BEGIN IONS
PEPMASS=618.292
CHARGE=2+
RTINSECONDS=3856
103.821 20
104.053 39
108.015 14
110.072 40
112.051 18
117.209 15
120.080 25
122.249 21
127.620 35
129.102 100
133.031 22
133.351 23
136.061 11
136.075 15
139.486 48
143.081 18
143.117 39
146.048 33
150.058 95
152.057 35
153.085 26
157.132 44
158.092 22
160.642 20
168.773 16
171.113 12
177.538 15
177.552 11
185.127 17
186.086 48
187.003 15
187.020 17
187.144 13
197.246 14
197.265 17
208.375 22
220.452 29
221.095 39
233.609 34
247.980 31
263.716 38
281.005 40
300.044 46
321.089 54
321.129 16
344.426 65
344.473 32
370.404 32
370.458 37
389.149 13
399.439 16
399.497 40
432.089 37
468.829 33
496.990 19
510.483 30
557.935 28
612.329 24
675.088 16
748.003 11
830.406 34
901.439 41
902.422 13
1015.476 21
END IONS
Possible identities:
- LKAEDMAAANAM (confidence 0.75)
Precursor neutral mass: 1234.569 Da
Identified fragments: 104.053 = Imm-M; 150.058 = y1; 221.095 = y2; 389.149 = y4-17; 830.406 = b8; 901.439 = b9; 1015.476 = b10

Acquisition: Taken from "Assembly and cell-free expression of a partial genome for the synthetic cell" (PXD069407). Conditions of this sample: material: cell-free expression reaction (PURE system); time: 16 h at 37 °C; extract: tryptic digest. Proteins were digested with trypsin. Data acquired on Q Exactive.